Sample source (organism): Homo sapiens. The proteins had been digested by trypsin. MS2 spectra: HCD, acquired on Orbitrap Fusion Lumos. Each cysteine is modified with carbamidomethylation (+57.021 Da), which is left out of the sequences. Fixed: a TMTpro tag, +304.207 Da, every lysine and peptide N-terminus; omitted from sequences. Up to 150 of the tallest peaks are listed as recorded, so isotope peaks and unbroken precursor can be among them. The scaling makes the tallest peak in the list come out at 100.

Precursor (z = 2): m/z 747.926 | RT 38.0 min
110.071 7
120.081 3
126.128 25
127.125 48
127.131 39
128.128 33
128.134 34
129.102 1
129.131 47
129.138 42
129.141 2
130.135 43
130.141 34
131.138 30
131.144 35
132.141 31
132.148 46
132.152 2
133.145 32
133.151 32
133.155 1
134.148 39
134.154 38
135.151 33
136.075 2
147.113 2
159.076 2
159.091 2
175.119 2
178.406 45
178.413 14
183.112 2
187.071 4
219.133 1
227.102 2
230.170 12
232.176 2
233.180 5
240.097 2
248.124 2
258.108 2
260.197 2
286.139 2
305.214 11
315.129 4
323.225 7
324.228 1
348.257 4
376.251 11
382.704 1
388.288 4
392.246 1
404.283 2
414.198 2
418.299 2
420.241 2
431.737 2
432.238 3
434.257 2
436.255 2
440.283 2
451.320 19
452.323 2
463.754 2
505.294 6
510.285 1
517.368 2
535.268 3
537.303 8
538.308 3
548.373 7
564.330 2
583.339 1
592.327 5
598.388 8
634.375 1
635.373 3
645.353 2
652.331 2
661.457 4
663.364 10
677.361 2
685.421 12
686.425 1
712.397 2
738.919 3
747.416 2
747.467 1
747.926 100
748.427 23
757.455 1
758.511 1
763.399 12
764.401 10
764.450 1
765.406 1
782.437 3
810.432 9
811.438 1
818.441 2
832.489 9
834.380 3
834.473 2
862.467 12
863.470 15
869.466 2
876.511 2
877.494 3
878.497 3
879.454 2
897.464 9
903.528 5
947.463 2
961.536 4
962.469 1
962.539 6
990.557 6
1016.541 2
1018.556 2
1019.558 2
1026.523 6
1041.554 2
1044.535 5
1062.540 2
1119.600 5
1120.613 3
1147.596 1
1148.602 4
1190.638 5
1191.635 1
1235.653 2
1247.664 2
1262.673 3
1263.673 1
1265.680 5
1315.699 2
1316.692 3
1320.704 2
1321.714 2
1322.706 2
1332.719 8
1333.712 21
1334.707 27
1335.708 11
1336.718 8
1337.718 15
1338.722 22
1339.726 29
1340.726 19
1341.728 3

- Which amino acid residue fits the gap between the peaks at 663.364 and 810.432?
  The residue matching the gap of 147.068 is phenylalanine (F), residue mass 147.068.

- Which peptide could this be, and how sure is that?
  1. AESAFSFK [near certain, 99%]

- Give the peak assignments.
  120.081 (F immonium); 126.128 (reporter); 127.125 (reporter); 127.131 (reporter); 128.128 (reporter); 128.134 (reporter); 129.131 (reporter); 129.138 (reporter); 129.141 (reporter); 130.135 (reporter); 130.141 (reporter); 131.138 (reporter); 131.144 (reporter); 132.141 (reporter); 132.148 (reporter); 132.152 (reporter); 133.145 (reporter); 133.151 (reporter); 133.155 (reporter); 134.148 (reporter); 134.154 (reporter); 135.151 (reporter); 305.214 (tag ion); 348.257 (a1); 376.251 (b1); 451.320 (y1); 452.323 (y1+i); 505.294 (b2); 564.330 (a3); 592.327 (b3); 598.388 (y2); 635.373 (a4); 645.353 (b4-H2O); 663.364 (b4); 685.421 (y3); 686.425 (y3+i); 738.919 (parent-H2O²⁺); 747.926 (parent²⁺); 748.427 (parent²⁺+i); 782.437 (a5); 810.432 (b5); 811.438 (b5+i); 832.489 (y4); 869.466 (a6); 879.454 (b6-H2O); 897.464 (b6); 903.528 (y5); 990.557 (y6); 1016.541 (a7); 1026.523 (b7-H2O); 1044.535 (b7); 1119.600 (y7); 1120.613 (y7+i)

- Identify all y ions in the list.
  y1, y2, y3, y4, y5, y6 and y7.